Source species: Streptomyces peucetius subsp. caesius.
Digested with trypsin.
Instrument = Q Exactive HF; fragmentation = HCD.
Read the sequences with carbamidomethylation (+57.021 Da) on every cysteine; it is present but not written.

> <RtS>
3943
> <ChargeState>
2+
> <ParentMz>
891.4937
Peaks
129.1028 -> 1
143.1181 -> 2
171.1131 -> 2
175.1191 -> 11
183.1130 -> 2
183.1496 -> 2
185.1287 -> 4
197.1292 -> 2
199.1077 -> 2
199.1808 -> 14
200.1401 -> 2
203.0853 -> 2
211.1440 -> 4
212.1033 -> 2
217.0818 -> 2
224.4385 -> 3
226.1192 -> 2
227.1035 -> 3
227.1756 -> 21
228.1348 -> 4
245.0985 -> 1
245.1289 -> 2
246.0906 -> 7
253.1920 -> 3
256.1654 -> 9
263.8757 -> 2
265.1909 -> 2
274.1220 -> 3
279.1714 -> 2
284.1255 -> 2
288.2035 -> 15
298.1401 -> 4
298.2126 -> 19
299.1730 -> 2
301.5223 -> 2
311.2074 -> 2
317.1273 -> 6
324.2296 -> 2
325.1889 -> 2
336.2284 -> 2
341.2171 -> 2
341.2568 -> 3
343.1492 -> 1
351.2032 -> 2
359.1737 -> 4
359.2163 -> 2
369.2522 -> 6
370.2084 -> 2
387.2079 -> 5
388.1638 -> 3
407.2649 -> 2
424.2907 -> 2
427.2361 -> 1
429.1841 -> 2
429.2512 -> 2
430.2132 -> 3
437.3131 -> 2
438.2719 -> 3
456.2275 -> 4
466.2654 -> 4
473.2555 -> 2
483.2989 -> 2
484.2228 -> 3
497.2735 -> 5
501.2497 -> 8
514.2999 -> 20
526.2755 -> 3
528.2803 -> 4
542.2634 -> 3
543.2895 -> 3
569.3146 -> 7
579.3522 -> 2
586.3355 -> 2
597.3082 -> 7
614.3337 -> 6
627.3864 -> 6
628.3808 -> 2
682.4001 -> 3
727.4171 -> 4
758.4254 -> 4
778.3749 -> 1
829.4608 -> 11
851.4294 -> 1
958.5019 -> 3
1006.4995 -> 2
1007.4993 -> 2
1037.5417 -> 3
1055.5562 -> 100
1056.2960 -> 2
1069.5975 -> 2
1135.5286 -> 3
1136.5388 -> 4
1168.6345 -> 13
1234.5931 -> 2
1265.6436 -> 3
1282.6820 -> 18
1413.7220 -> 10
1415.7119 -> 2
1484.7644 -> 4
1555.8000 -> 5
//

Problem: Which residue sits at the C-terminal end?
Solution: Arginine, symbol R.

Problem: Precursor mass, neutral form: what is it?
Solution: 1780.973 Da. Working: subtract the proton mass 1.00728 from the m/z, then multiply by 2.

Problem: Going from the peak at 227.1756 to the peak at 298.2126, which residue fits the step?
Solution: They sit 71.0370 apart, and that matches alanine (A) (residue mass 71.0371).

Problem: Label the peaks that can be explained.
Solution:
- 175.1191: y1 +R
- 288.2035: y2 +I
- 514.2999: y4 +PE
- 627.3864: y5 +L
- 758.4254: y6 +M
- 829.4608: y7 +A
- 958.5019: y8 +E
- 1055.5562: y9 +P
- 528.2803: y9^2
- 1168.6345: y10 +L
- 1282.6820: y11 +N
- 1413.7220: y12 +M
- 1484.7644: y13 +A
- 1555.8000: y14 +A
- 227.1756: b2 +IL
- 298.2126: b3 +A
- 369.2522: b4 +A
- 614.3337: b6 +MN
- 727.4171: b7 +L
- 497.2735: y4-NH3
- 1037.5417: y9-H2O
- 597.3082: b6-NH3
- 199.1808: a2
- 341.2568: a4
- 586.3355: a6
- 183.1496: int(LP-CO)
- 185.1287: int(LA)
- 199.1077: int(PE-CO)
- 200.1401: int(NL-CO)
- 203.0853: int(AM)
- 211.1440: int(LP)
- 227.1035: int(PE)
- 228.1348: int(NL)
- 246.0906: int(MN)
- 256.1654: int(LAA)
- 274.1220: int(AAM)
- 298.1401: int(PEA)
- 317.1273: int(AMN)
- 325.1889: int(NLP)
- 359.1737: int(MNL)
- 387.2079: int(LAAM)
- 388.1638: int(AAMN)
- 429.1841: int(PEAM)
- 430.2132: int(AMNL)
- 456.2275: int(MNLP)
- 542.2634: int(PEAML)

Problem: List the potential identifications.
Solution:
1. ILAAMNLPEAMLPEIR, probability 0.90

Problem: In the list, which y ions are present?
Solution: y1, y2, y4, y5, y6, y7, y8, y9, y10, y11, y12, y13 and y14.

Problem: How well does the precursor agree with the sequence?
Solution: The error is +8.4 ppm, given a calculated m/z of 891.4863.

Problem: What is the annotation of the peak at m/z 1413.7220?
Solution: m/z 1413.7220 = y12; the last 12 residues (MNLPEAMLPEIR), charge 1+.